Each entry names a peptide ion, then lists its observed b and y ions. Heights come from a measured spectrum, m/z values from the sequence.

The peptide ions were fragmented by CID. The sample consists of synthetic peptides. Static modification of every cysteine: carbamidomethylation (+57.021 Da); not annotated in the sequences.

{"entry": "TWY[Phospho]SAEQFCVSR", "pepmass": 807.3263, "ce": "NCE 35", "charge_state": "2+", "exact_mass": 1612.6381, "peaks": {"262.1510": [19, "y(2)+"], "288.1343": [23, "b(2)+"], "361.2194": [16, "y(3)+"], "463.2134": [1, "y(7)++"], "498.7320": [2, "y(8)++"], "521.2501": [79, "y(4)+"], "531.1639": [48, "b(3)+"], "542.2480": [1, "y(9)++"], "618.1960": [24, "b(4)+"], "663.7629": [8, "y(10)++"], "668.3185": [91, "y(5)+"], "689.2331": [11, "b(5)+"], "756.8025": [22, "y(11)++"], "796.3770": [52, "y(6)+"], "818.2756": [9, "b(6)+"], "925.4196": [62, "y(7)+"], "946.3342": [28, "b(7)+"], "996.4567": [35, "y(8)+"], "1083.4888": [100, "y(9)+"], "1093.4027": [36, "b(8)+"], "1253.4333": [13, "b(9)+"], "1326.5184": [91, "y(10)+"], "1352.5017": [31, "b(10)+"], "1439.5337": [8, "b(11)+"]}}

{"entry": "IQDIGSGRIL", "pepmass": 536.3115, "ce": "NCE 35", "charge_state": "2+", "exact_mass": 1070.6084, "peaks": {"242.1499": [37, "b(2)+"], "245.1860": [5, "y(2)+"], "357.1768": [36, "b(3)+"], "358.2267": [5, "y(7)++"], "401.2871": [4, "y(3)+"], "414.2221": [19, "b(8)++"], "415.7402": [4, "y(8)++"], "458.3085": [15, "y(4)+"], "470.2609": [88, "b(4)+"], "479.7694": [15, "y(9)++"], "527.2824": [38, "b(5)+"], "545.3406": [13, "y(5)+"], "602.3621": [84, "y(6)+"], "614.3144": [5, "b(6)+"], "671.3359": [1, "b(7)+"], "715.4461": [23, "y(7)+"], "827.4370": [11, "b(8)+"], "830.4730": [100, "y(8)+"], "940.5211": [3, "b(9)+"], "958.5316": [1, "y(9)+"]}}

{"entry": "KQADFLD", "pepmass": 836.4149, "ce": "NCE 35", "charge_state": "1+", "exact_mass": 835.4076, "peaks": {"257.1608": [2, "b(2)+"], "328.1979": [5, "b(3)+"], "443.2249": [26, "b(4)+"], "580.2613": [2, "y(5)+"], "590.2933": [30, "b(5)+"], "703.3774": [100, "b(6)+"], "708.3199": [11, "y(6)+"]}}

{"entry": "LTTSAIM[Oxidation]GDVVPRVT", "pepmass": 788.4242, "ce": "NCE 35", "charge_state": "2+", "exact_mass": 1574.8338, "peaks": {"375.2350": [2, "y(3)+"], "472.2878": [100, "y(4)+"], "474.2558": [2, "b(5)+"], "551.7999": [2, "y(10)++"], "571.3562": [25, "y(5)+"], "587.3399": [2, "b(6)+"], "630.8345": [1, "y(12)++"], "670.4246": [7, "y(6)+"], "679.3608": [4, "b(13)++"], "681.3583": [4, "y(13)++"], "728.8951": [10, "b(14)++"], "734.3753": [2, "b(7)+"], "842.4730": [13, "y(8)+"], "906.4237": [4, "b(9)+"], "989.5084": [13, "y(9)+"], "1005.4921": [11, "b(10)+"], "1102.5925": [9, "y(10)+"], "1104.5605": [44, "b(11)+"], "1173.6296": [2, "y(11)+"], "1260.6616": [2, "y(12)+"]}}

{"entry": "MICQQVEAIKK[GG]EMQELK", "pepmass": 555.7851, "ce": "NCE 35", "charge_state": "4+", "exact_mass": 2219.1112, "peaks": {"245.1318": [3, "b(2)+"], "260.1969": [3, "y(2)+"], "405.1625": [3, "b(3)+"], "481.9197": [13, "b(11)+++"], "487.5974": [2, "y(11)+++"], "510.2632": [2, "y(7)++"], "517.2980": [4, "y(4)+"], "520.6202": [5, "y(12)+++"], "524.9340": [2, "b(12)+++"], "533.2211": [6, "b(4)+"], "574.3106": [3, "y(8)++"], "601.3070": [1, "b(10)++"], "605.9926": [3, "y(14)+++"], "611.3003": [2, "b(14)+++"], "630.8527": [5, "y(9)++"], "648.3385": [5, "y(5)+"], "654.3145": [12, "b(15)+++"], "659.3362": [60, "y(15)+++"], "661.2796": [19, "b(5)+"], "666.3712": [37, "y(10)++"], "692.0092": [4, "b(16)+++"], "697.0309": [13, "y(16)+++"], "722.3760": [11, "b(11)++"], "730.8925": [100, "y(11)++"], "760.3480": [5, "b(6)+"], "777.3811": [2, "y(6)+"], "780.4267": [12, "y(12)++"], "844.4560": [1, "y(13)++"], "889.3906": [1, "b(7)+"]}}

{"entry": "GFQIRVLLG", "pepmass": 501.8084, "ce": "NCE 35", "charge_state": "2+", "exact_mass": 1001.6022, "peaks": {"189.1234": [12, "y(2)+"], "205.0972": [2, "b(2)+"], "302.2074": [1, "y(3)+"], "333.1557": [4, "b(3)+"], "351.2083": [1, "b(6)++"], "399.7634": [9, "y(7)++"], "401.2758": [5, "y(4)+"], "407.7503": [19, "b(7)++"], "446.2398": [4, "b(4)+"], "464.2924": [100, "b(8)++"], "473.2976": [6, "y(8)++"], "557.3770": [5, "y(5)+"], "602.3409": [4, "b(5)+"], "670.4610": [6, "y(6)+"], "701.4093": [4, "b(6)+"], "798.5196": [3, "y(7)+"], "814.4934": [40, "b(7)+"]}}

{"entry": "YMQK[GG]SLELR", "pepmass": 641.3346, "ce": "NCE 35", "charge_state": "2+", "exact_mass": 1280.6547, "peaks": {"288.2030": [56, "y(2)+"], "295.1111": [13, "b(2)+"], "417.2456": [49, "y(3)+"], "423.1697": [19, "b(3)+"], "430.2534": [2, "y(6)++"], "494.2827": [68, "y(7)++"], "530.3297": [38, "y(4)+"], "554.2788": [4, "b(8)++"], "559.8030": [43, "y(8)++"], "617.3617": [100, "y(5)+"], "665.3076": [33, "b(4)+"], "752.3396": [11, "b(5)+"], "859.4996": [67, "y(6)+"], "865.4236": [23, "b(6)+"], "987.5582": [51, "y(7)+"], "994.4662": [29, "b(7)+"], "1107.5503": [25, "b(8)+"], "1118.5986": [2, "y(8)+"]}}

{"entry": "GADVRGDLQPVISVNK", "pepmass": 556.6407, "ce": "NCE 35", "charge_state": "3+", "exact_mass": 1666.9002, "peaks": {"244.0928": [2, "b(3)+"], "261.1557": [2, "y(2)+"], "330.2080": [1, "y(6)++"], "343.1612": [2, "b(4)+"], "360.2242": [2, "y(3)+"], "378.7343": [72, "y(7)++"], "392.7010": [9, "b(8)++"], "442.7636": [9, "y(8)++"], "447.2562": [19, "y(4)+"], "456.7303": [100, "b(9)++"], "499.2623": [5, "b(5)+"], "505.2567": [5, "b(10)++"], "560.3402": [3, "y(5)+"], "585.3299": [2, "y(11)++"], "611.3329": [7, "b(12)++"], "654.8489": [3, "b(13)++"], "659.4086": [4, "y(6)+"], "663.3804": [3, "y(12)++"], "671.3107": [4, "b(7)+"], "704.3832": [3, "b(14)++"], "712.9146": [2, "y(13)++"], "756.4614": [92, "y(7)+"], "761.4046": [5, "b(15)++"], "770.4281": [7, "y(14)++"], "784.3948": [7, "b(8)+"], "912.4534": [39, "b(9)+"]}}

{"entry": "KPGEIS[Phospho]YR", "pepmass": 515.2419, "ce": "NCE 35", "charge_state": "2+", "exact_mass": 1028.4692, "peaks": {"175.1190": [14, "y(1)+"], "206.6132": [1, "b(4)++"], "226.1550": [58, "b(2)+"], "283.1765": [1, "b(3)+"], "338.1823": [100, "y(2)+"], "346.6544": [2, "b(6)++"], "374.1573": [1, "y(5)++"], "402.6680": [83, "y(6)++"], "412.2191": [20, "b(4)+"], "428.1860": [1, "b(7)++"], "451.1944": [24, "y(7)++"], "505.1806": [6, "y(3)+"], "525.3031": [6, "b(5)+"], "618.2647": [8, "y(4)+"], "692.3015": [15, "b(6)+"], "747.3073": [2, "y(5)+"], "804.3287": [88, "y(6)+"], "855.3648": [5, "b(7)+"], "901.3815": [19, "y(7)+"]}}

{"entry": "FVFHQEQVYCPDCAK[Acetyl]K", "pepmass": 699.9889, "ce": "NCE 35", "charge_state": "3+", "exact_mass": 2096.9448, "peaks": {"317.2183": [4, "y(2)+"], "380.6866": [26, "y(6)++"], "388.2554": [1, "y(3)+"], "458.7192": [5, "b(7)++"], "460.7019": [29, "y(7)++"], "508.2534": [15, "b(8)++"], "531.2714": [2, "b(4)+"], "542.2335": [21, "y(8)++"], "548.2861": [5, "y(4)+"], "589.7851": [33, "b(9)++"], "591.7678": [6, "y(9)++"], "655.7970": [18, "y(10)++"], "659.3300": [3, "b(5)+"], "663.3130": [6, "y(5)+"], "669.8004": [91, "b(10)++"], "718.3268": [1, "b(11)++"], "760.3658": [100, "y(6)+"], "775.8403": [3, "b(12)++"], "784.3476": [2, "y(12)++"], "788.3726": [2, "b(6)+"], "852.8771": [1, "y(13)++"], "855.8556": [3, "b(13)++"], "891.3741": [5, "b(14)++"], "916.4312": [8, "b(7)+"], "920.3964": [37, "y(7)+"], "926.4113": [5, "y(14)++"], "976.4269": [33, "b(15)++"], "1015.4996": [28, "b(8)+"], "1083.4598": [15, "y(8)+"], "1178.5629": [15, "b(9)+"], "1182.5282": [2, "y(9)+"], "1338.5936": [10, "b(10)+"]}}